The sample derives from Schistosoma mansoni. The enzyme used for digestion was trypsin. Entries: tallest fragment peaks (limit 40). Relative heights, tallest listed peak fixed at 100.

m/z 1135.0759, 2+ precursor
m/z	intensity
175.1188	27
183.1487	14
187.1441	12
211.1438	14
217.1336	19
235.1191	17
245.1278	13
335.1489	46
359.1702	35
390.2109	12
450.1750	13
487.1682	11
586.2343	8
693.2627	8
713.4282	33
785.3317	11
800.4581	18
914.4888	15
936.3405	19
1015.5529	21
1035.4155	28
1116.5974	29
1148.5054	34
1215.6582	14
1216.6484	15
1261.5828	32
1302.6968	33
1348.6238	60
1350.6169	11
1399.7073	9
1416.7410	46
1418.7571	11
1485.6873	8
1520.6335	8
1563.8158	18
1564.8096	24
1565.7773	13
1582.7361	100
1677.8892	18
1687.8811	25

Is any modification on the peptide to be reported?
Reportable modification: yes; oxidation on M6.

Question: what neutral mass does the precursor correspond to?
The expression (m/z − 1.00728) × 2 evaluates to 2268.137 Da.

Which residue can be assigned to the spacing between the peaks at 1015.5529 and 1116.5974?
The gap is 101.0445, which matches threonine (T), residue mass 101.0477.

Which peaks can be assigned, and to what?
175.1188 [y1] | 187.1441 [a2] | 390.2109 [y3] | 713.4282 [y6] | 800.4581 [y7] | 1015.5529 [y9] | 1116.5974 [y10] | 1215.6582 [y11] | 1302.6968 [y12] | 1399.7073 [y13-NH3] | 1416.7410 [y13] | 1563.8158 [y14] | 1564.8096 [y14 M+1]

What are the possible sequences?
TLGSSM[+15.9949]LFNSVTSQSPLLTNR
Estimated probability: 99%

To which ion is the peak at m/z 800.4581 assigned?
m/z 800.4581 = y7; the last 7 residues (SPLLTNR), charge 1+.